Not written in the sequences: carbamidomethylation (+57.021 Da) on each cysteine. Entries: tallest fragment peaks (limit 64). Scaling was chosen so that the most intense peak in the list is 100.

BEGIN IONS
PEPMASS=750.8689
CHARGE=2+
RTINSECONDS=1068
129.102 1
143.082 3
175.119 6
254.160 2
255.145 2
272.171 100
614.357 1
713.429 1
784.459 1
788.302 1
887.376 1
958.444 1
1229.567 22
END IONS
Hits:
1. AAESNDEAVKVDPR (90%)
Mods: none
Monoisotopic mass: 1499.7216 Da
Error: +1.1 ppm
Cleavages seen: 6 of 13
Precursor neutral mass: 1499.723 Da
Order not fixed by the main ion series: E3-E7, K10-D12
Labelled peaks: 175.119 (y1+), 272.171 (y2+), 614.357 (y5+), 713.429 (y6+), 784.459 (y7+), 143.082 (b2+), 788.302 (b8+), 887.376 (b9+), 1229.567 (b12+), 254.160 (y2-H2O+), 255.145 (y2-NH3+)

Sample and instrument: The sample was digested using trypsin. Instrument of acquisition: Q Exactive HF.